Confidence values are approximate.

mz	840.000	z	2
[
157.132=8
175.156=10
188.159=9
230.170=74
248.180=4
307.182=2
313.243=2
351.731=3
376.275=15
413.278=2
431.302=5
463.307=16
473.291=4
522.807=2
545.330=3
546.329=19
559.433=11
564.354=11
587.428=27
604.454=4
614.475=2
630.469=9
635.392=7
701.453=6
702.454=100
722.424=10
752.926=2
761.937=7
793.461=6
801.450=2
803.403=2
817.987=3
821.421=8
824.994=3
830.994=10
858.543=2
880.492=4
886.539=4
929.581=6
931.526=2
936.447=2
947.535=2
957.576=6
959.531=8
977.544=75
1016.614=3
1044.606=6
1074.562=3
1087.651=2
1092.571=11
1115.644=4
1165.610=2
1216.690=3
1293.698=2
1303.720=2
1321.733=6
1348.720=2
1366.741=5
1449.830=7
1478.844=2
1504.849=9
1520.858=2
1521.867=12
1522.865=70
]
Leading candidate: [TMT6plex]-K[TMT6plex]DPSASATSK[TMT6plex]
Confidence: 99%
Chemical formula: C64[13C]12H130N15[15N]3O23
Explained intensity: 64%
Bond coverage: 9 of 9
Precursor neutral mass: 1677.985 Da
Order not shown by the fragments: none
Labelled peaks:
m/z 702.454: b_2
m/z 977.544: y_8
m/z 230.170: tag ion
m/z 587.428: b_1
m/z 463.307: y_2
m/z 376.275: y_1
m/z 1092.571: y_9
m/z 564.354: y_3
m/z 559.433: a_1
m/z 722.424: y_5
m/z 830.994: prec-H2O^2+
m/z 959.531: y_8-H2O
m/z 635.392: y_4
m/z 957.576: b_5
m/z 1044.606: b_6
m/z 929.581: a_5
m/z 793.461: y_6
m/z 886.539: b_4
m/z 1115.644: b_7
m/z 880.492: y_7
m/z 1016.614: a_6
m/z 1074.562: y_9-H2O
m/z 1216.690: b_8
m/z 1087.651: a_7
m/z 858.543: a_4
m/z 522.807: b_6^2+
m/z 1303.720: b_9

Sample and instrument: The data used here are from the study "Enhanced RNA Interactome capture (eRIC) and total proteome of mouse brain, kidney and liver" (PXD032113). Sample species: Mus musculus. Recorded for this sample: strain: C57BL/6J; genotype: wild type. Digestion was done with trypsin. Spectra from Orbitrap Fusion Lumos.